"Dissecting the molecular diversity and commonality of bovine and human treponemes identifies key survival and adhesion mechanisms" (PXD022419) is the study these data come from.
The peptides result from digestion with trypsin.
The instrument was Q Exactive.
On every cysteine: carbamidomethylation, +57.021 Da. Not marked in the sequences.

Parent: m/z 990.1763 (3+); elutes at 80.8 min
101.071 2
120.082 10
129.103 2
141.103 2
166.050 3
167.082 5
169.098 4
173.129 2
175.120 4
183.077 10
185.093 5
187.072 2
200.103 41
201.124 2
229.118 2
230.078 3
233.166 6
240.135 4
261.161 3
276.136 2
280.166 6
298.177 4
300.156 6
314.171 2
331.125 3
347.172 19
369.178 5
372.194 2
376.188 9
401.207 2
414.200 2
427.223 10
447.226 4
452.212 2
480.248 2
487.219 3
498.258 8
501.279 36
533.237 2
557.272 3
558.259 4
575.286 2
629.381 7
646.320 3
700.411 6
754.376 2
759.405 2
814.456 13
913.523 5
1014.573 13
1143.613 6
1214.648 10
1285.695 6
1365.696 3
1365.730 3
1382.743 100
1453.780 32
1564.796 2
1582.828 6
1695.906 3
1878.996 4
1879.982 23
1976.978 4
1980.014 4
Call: AQFLDALNDTPSLEAPAAETVNAKPSAAR, near certain, 99%
Modified residues: none; Molecular formula: C128H206N36O45; Theoretical neutral mass: 2967.4938 Da; Precursor mass error: +4.5 ppm; Share of listed intensity explained: 93%; Bond coverage: 20 of 28; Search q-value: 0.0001; Neutral mass: 2967.507 Da; Residues whose order the peaks leave open: A1-Q2, L4-D5, N8-T10, P11-S12, P25-A28
Peak assignments:
101.071 immonium Q
120.082 immonium F
141.103 internal AP-CO
167.082 internal PS-H2O
169.098 internal AP
173.129 internal SL-CO
175.120 y1+
183.077 b2-NH3+
185.093 internal PS
187.072 internal DA
200.103 b2+
201.124 internal SL
229.118 internal LD
230.078 internal ND
233.166 internal FL-CO
240.135 internal APA
261.161 internal FL
276.136 internal QF
280.166 internal PSL-H2O
298.177 internal PSL
300.156 internal LDA
314.171 internal LEA
331.125 internal NDT
347.172 b3+
369.178 internal EAPA
376.188 internal FLD
401.207 internal SLEA
414.200 internal DALN
427.223 internal PSLE
447.226 internal FLDA
498.258 internal PSLEA
501.279 y5+
557.272 b5-H2O+
558.259 b5-NH3+
575.286 b5+
629.381 y6+
646.320 b6+
700.411 y7+
759.405 b7+
814.456 y8+
913.523 y9+
1014.573 y10+
1143.613 y11+
1214.648 y12+
1285.695 y13+
1382.743 y14+
1453.780 y15+
1582.828 y16+
1695.906 y17+
1879.982 y19+